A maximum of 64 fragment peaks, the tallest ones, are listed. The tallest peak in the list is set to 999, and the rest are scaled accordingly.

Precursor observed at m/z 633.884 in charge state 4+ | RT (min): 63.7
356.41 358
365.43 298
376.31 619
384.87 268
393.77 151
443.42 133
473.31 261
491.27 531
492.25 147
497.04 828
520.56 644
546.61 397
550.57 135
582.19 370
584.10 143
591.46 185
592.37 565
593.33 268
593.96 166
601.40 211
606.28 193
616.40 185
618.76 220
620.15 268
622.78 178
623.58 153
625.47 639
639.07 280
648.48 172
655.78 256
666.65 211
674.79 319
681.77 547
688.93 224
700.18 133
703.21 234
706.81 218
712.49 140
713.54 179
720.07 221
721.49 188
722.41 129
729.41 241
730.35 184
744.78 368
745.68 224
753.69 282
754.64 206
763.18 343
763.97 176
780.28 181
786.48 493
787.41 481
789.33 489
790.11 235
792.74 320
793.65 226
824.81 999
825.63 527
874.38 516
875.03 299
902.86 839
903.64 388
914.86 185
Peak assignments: 376.31: y1 | 443.42: b2 or y6 2+ | 473.31: y2-H2O | 491.27: y2 | 492.25: y2 M+1 | 497.04: b7 2+ | 546.61: b8 2+ | 582.19: b9 2+ | 592.37: y3 | 639.07: b10 2+ | 674.79: b11 2+ | 681.77: b19 3+ | 703.21: b12 2+ | 721.49: y13 2+ | 729.41: y4 | 753.69: b13 2+ | 786.48: y5 | 789.33: b14 2+ | 824.81: b15 2+ | 874.38: b16 2+ | 902.86: b17 2+
Call: (+229.16)-GRLPLLLVANAGTAAVGHTDK(+229.16)
Estimated confidence: near certain
Modifications: a TMT 6/10/11-plex tag on the N-terminus and a TMT 6/10/11-plex tag on K21
Explained intensity: 46%
Backbone bonds with an ion: 14 of 20
Source protein: Pyridoxal-dependent decarboxylase domain-containing protein 1 (Pdxdc1, Q99K01)
Position in protein: 232-252
Species: Mus musculus
Neutral mass: 2531.507 Da
Residues whose order the peaks leave open: G1-L7

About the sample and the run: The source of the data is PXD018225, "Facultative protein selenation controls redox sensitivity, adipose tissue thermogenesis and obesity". Organism of origin: Mus musculus. Enzyme used for proteolysis: trypsin. Setup: LTQ Orbitrap Velos, CID. Fragments were measured at unit resolution, so match them within 0.5 m/z.